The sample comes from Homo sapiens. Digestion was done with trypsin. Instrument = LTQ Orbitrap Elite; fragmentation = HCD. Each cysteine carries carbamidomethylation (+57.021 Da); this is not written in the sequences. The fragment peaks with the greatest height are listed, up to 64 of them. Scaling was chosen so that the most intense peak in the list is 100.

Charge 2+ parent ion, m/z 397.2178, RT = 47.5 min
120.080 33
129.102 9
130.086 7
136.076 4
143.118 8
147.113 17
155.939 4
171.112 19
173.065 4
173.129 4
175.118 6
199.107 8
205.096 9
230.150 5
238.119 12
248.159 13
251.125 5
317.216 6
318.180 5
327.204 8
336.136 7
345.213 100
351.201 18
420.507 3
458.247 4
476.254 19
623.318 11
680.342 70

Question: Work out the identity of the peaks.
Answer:
147.113 → y(1) +K
248.159 → y(2) +T
345.213 → y(3) +P
476.254 → y(4) +M
623.318 → y(5) +F
680.342 → y(6) +G
171.112 → b(2) +IG
318.180 → b(3) +F
129.102 → y(1)-H2O
130.086 → y(1)-NH3
230.150 → y(2)-H2O
327.204 → y(3)-H2O
458.247 → y(4)-H2O
143.118 → a(2)
199.107 → int(PT)
205.096 → int(GF)
336.136 → int(GFM)
120.080 → F immonium

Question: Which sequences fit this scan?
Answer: IGFMPTK
Probability correct: 99%

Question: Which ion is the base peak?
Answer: The peak at m/z 345.213 belongs to y(3), i.e. the last 3 residues (PTK), charge 1+.

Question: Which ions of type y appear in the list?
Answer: y1, y2, y3, y4, y5 and y6.

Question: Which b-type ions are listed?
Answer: b2 and b3.